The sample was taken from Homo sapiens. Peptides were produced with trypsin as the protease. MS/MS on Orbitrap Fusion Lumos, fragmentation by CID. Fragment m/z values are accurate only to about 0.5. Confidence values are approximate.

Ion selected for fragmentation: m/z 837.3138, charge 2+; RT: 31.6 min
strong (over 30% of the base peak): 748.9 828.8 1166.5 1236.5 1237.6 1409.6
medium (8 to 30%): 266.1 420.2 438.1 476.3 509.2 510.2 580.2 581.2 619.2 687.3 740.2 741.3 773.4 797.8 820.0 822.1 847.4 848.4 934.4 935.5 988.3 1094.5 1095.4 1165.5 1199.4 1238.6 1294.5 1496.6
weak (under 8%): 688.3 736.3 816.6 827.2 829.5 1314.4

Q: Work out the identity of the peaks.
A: 266.1 [y2 +SC[+57.0215]], 438.1 [y4 +GD], 509.2 [y5 +A], 580.2 [y6 +A], 740.2 [y7 +C[+57.0215]], 827.2 [y8 +S], 476.3 [b2 +[+229.1629]-MD], 687.3 [b4 +PN], 847.4 [b5 +C[+57.0215]], 934.4 [b6 +S], 1094.5 [b7 +C[+57.0215]], 1165.5 [b8 +A], 1236.5 [b9 +A], 420.2 [y4-H2O], 829.5 [b5-H2O], 828.8 [precursor-H2O^2], 688.3 [b4+i], 741.3 [y7+i]

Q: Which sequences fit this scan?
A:
1. [+229.1629]-MDPNC[+57.0215]SC[+57.0215]AAGDSC[+57.0215], very high, 99%

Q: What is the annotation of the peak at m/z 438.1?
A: At m/z 438.1 the ion is y4, which denotes the last 4 residues (GDSC), charge 1+.

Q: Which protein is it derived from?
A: Metallothionein-2 (MT2A, P02795), residues 1 to 13.

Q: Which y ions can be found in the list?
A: y2, y4, y5, y6, y7 and y8.

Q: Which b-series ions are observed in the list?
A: b2, b4, b5, b6, b7, b8 and b9.